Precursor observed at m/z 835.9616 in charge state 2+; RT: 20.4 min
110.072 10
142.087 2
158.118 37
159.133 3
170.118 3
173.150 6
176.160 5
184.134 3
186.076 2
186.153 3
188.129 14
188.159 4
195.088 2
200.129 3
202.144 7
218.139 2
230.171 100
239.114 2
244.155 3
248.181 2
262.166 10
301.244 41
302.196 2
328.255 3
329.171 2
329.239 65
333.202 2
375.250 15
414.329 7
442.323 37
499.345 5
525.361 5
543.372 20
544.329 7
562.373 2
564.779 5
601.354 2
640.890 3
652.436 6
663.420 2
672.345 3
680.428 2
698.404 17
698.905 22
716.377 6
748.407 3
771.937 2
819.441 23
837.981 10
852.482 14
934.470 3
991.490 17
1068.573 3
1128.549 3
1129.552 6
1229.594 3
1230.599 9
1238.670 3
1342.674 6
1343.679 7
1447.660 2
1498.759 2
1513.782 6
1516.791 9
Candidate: (+229.16)-VITHGDAK(+229.16)DQE 0.99
Mods: a TMT 6/10/11-plex tag on the N-terminus and a TMT 6/10/11-plex tag on K8
Formula: C66[13C]8H121N17[15N]2O24
Monoisotopic mass: 1669.9041 Da
Explained intensity: 68%
Bond coverage: 9 of 10
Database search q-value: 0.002
Observed mass: 1669.909 Da
Specificity: one end was not made by the enzyme
Ion assignments: [(110.07, "imm(H)"), (195.09, "internal HG"), (230.17, "cleaved tag"), (239.11, "internal TH"), (301.24, "a1"), (329.24, "b1"), (414.33, "a2"), (442.32, "b2"), (525.36, "b3-H2O"), (543.37, "b3"), (544.33, "internal DAK(+229.16)"), (564.78, "y8++"), (601.35, "internal K(+229.16)DQ"), (640.89, "b8++"), (652.44, "a4"), (680.43, "b4"), (698.40, "b9++"), (698.91, "b9++ isotope"), (748.41, "y4"), (819.44, "y5"), (852.48, "b6"), (934.47, "y6"), (991.49, "y7"), (1128.55, "y8"), (1229.59, "y9"), (1342.67, "y10"), (1343.68, "y10 isotope")]

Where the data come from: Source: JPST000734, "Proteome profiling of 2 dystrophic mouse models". Sample species: Mus musculus. Recorded for this sample: strain: C57BL/6 background; material: tibialis anterior muscle; health: mixed: healthy and Duchenne muscular dystrophy models; time: 16 weeks of age; multiplexed genotypes: wild type, mdx, mdx52 (3 mice each); fraction: IEF fraction 62. Digestion was done with trypsin. Acquisition: HCD on Q Exactive.